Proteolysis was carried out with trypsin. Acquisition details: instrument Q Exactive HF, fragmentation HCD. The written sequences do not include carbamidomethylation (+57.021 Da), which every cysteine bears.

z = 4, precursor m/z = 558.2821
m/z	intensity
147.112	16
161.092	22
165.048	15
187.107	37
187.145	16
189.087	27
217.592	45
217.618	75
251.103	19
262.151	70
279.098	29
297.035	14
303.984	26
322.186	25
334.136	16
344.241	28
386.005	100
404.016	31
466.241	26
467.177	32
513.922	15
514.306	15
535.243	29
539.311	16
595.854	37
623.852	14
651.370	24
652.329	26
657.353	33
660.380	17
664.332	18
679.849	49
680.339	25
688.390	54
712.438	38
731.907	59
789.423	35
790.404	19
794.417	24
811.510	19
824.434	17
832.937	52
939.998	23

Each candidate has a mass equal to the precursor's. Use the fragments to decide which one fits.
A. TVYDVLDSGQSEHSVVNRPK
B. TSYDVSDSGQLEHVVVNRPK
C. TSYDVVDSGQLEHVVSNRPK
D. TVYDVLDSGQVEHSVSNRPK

Option B.

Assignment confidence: 99%
Assignments:
| m/z | ion |
|---|---|
| 147.112 | y1 |
| 514.306 | y4 |
| 712.438 | y6 |
| 811.510 | y7 |
| 539.311 | y9^2+ |
| 595.854 | y10^2+ |
| 688.390 | y12^2+ |
| 731.907 | y13^2+ |
| 789.423 | y14^2+ |
| 832.937 | y15^2+ |
| 189.087 | b2 |
| 467.177 | b4 |
| 651.370 | y11-NH3^2+ |
| 824.434 | y15-NH3^2+ |
| 334.136 | b3-H2O |
| 161.092 | a2 |